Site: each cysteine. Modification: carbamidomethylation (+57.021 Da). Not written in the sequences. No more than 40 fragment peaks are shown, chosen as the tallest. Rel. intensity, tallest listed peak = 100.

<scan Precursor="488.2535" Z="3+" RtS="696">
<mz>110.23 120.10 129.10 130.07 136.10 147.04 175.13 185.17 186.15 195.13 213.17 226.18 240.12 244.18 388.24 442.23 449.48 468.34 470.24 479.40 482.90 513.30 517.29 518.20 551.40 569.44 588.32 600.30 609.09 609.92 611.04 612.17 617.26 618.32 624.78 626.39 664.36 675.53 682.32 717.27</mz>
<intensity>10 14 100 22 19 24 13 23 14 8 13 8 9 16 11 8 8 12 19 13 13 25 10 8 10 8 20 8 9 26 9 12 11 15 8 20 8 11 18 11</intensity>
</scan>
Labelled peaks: 147.04 = y1 +K, 388.24 = y3 +KI, 517.29 = y4 +E, 588.32 = y5 +A, 618.32 = y10^2, 682.32 = y11^2 +K, 617.26 = b5, 129.10 = y1-H2O, 470.24 = b4-H2O, 600.30 = b5-NH3
Candidate: VKEMEEEAEKIK - 0.99
Calculated monoisotopic mass: 1461.7385 Da
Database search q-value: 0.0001
Protein: Polyadenylate-binding protein 2 (Pabp2, Q7KNF2)
Residues: 51-62
Taxon: Drosophila melanogaster
Neutral mass: 1461.739 Da
Order not fixed by the main ion series: E3-E5, K10-I11

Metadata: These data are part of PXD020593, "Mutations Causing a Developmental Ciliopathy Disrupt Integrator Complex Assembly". The study covers Drosophila melanogaster and Homo sapiens. Sample details: strain: S2. Enzyme used for proteolysis: trypsin. Mass spectrometer: Orbitrap Fusion. Fragment tolerance: 0.5 m/z.